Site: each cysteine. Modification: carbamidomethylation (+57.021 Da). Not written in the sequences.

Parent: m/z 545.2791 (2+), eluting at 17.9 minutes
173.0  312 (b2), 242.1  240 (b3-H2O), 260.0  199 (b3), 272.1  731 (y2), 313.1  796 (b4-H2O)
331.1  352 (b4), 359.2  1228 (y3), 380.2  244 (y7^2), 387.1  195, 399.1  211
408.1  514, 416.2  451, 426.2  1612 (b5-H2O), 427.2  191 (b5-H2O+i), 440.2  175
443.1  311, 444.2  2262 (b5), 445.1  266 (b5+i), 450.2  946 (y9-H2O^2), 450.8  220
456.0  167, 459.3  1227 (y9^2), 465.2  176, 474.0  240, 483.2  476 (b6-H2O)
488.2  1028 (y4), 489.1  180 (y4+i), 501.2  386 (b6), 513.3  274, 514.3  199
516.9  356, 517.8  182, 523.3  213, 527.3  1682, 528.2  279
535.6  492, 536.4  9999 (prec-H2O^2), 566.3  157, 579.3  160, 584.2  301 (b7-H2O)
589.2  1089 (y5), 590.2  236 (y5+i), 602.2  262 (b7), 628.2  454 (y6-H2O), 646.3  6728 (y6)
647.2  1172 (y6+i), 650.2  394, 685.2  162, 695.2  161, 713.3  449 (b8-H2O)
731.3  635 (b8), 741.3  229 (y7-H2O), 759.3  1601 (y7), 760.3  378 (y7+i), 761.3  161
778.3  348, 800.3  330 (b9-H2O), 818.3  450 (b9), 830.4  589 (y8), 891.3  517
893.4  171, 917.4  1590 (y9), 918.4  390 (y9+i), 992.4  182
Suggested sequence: TASALGTESPR
Probability: 0.99
Modifications: none; Explained intensity: 82%; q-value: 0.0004; Neutral mass: 1088.544 Da; Order taken from the database: T1-A2, P10-R11

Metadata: Recorded for this sample: run type: standard; material: synthetic tryptic peptide pool. Spectra were acquired by CID fragmentation; the instrument was Orbitrap Fusion ETD. The fragment scans are low resolution (about ±0.5 m/z). Material: synthetic peptides.